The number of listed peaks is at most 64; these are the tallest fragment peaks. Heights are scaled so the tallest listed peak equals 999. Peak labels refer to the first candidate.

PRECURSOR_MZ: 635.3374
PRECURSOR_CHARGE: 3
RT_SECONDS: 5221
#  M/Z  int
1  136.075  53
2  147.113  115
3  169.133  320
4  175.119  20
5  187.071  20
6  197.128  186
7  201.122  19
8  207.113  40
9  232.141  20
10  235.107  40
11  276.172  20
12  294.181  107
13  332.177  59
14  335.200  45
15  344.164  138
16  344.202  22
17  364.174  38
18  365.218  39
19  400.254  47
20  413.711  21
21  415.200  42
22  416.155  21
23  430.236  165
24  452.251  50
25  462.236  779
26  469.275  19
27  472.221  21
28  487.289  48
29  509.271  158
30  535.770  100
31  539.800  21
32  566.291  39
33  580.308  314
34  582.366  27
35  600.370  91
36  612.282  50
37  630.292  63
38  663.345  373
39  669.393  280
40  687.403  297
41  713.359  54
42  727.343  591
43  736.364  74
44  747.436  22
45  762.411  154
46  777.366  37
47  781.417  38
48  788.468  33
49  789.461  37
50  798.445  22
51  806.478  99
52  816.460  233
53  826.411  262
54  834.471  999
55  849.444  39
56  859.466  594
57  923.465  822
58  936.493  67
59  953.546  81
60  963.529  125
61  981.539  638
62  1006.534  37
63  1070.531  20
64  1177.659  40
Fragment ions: 834.471 = b8; 923.465 = y9; 462.236 = y9^2+; 981.539 = b9; 859.466 = y9-CH4SO; 727.343 = y7; 663.345 = y7-CH4SO; 169.133 = PV-CO internal; 580.308 = y6; 687.403 = b7; 669.393 = b7-H2O; 826.411 = y8; 816.460 = b8-H2O; 197.128 = PV internal; 430.236 = y9-CH4SO^2+; 509.271 = y5; 762.411 = y8-CH4SO; 344.164 = PVM[+15.9949] internal; 963.529 = b9-H2O; 147.113 = y1; 294.181 = y2; 535.770 = y10^2+; 806.478 = a8; 600.370 = b6; 953.546 = a9; 332.177 = y7-CH4SO^2+; 452.251 = y4; 487.289 = b5; 400.254 = b4; 335.200 = b7-H2O^2+; 415.200 = PVM[+15.9949]A internal; 1177.659 = b11; 207.113 = SF-CO internal; 235.107 = SF internal; 365.218 = y3; 364.174 = y7^2+; 1006.534 = y10-CH4SO; 344.202 = b7^2+; 413.711 = y8^2+; 472.221 = PVM[+15.9949]AG internal; 539.800 = b10^2+; 1070.531 = y10; 276.172 = y2-H2O; 201.122 = LS internal; 469.275 = b5-H2O
Peptide matches:
* KGTLSLSFFPVM[+15.9949]AGSAFK (0.99)
Modified residues: oxidation on M12 | Formula: C89H138N20O24S | Calculated monoisotopic mass: 1902.9914 Da | Bond coverage: 14 of 17 | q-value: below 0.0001 | Source protein: Elongation factor G (fusA, A1B023) | Location: 260-277 | Precursor neutral mass: 1902.990 Da

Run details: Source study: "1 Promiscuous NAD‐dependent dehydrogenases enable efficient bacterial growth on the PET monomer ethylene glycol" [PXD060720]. This sample is of Paracoccus denitrificans SD1 origin. The proteins underwent trypsin digestion. Note that the data were acquired on Orbitrap Exploris 480 with HCD fragmentation.